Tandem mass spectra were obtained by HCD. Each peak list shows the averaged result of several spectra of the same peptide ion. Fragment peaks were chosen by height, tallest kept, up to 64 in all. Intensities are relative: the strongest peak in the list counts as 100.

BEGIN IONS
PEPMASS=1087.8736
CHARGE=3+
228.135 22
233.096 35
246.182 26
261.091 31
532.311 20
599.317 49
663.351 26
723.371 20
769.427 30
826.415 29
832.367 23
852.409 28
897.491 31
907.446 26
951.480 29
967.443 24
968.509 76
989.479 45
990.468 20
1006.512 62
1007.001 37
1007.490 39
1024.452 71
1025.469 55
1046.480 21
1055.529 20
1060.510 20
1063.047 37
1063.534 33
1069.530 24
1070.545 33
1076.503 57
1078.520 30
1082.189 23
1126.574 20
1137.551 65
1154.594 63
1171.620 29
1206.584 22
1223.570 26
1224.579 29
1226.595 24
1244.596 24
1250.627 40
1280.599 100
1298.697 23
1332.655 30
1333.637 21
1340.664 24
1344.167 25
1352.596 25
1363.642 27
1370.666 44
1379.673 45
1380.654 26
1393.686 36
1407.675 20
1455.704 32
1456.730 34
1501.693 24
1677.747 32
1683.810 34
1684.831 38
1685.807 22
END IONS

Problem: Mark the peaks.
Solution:
- y2, 246.182
- y6, 723.371
- y7, 852.409
- y8, 967.443
- y9, 1024.452
- y10, 1137.551
- y11, 1250.627
- y12, 1379.673
- b5, 599.317
- b7, 769.427
- b8, 897.491
- b9, 968.509
- b10, 1154.594
- b11, 1340.664
- b12, 1455.704
- b14, 1683.810
- b17(2+), 1006.512
- b18(2+), 1063.047
- y24-18(2+), 1380.654
- b9-17, 951.480
- parent-17(3+), 1082.189
- b17(2+)+i, 1007.001
- b17(2+)+2i, 1007.490
- y9+i, 1025.469
- b18(2+)+i, 1063.534
- b12+i, 1456.730
- b14+i, 1684.831
- b14+2i, 1685.807

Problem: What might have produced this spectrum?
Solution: RVEVDGIQAWWDLDAKEILGDEADQYVK
P(correct): 0.99
Close rivals: none close

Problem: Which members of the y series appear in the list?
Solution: y2, y6, y7, y8, y9, y10, y11 and y12.

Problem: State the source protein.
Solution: Isoleucine--tRNA ligase (ileS, P00956), residues 499 to 526.

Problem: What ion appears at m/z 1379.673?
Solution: At m/z 1379.673: y12, corresponding to the last 12 residues (EILGDEADQYVK), charge 1+.

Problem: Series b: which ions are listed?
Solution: b5, b7, b8, b9, b10, b11, b12, b14, b17 and b18.